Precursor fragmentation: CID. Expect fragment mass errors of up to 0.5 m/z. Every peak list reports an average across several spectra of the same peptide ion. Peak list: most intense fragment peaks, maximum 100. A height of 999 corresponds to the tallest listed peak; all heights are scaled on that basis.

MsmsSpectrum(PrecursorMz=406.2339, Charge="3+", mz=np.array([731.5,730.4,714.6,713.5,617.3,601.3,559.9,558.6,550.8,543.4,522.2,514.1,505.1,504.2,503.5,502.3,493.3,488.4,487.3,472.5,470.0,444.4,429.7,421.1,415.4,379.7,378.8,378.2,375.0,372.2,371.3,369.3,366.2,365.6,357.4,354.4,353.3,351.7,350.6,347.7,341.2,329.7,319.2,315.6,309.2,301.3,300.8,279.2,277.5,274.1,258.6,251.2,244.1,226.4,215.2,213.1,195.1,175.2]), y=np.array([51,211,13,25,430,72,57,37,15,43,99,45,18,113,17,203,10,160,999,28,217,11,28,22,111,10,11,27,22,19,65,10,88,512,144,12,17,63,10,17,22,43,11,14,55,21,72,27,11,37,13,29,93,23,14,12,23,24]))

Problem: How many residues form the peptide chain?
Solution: It contains 10 residues.

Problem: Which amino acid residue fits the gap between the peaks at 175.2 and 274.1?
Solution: The gap amounts to 98.9; the matching residue is valine (V) at residue mass 99.1.

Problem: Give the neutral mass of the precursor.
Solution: Computed: 1215.680 Da. Method: (m/z − 1.00728) × 3.

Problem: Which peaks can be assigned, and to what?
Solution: 175.2 (y1 +R); 274.1 (y2 +V); 487.3 (y4 +VN); 244.1 (y4++); 713.5 (y6 +IL); 357.4 (y6++); 470.0 (y8++ +PQ); 543.4 (y9++ +F); 279.2 (b2 +MF); 504.2 (b4 +PQ); 617.3 (b5 +I); 309.2 (b5++); 730.4 (b6 +L); 365.6 (b6++); 415.4 (b7++ +V); 522.2 (b9++ +NV); 251.2 (a2); 488.4 (y4 isotope); 505.1 (b4 isotope); 714.6 (y6 isotope); 731.5 (b6 isotope)

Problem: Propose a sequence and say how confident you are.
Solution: MFPQILVNVR 0.99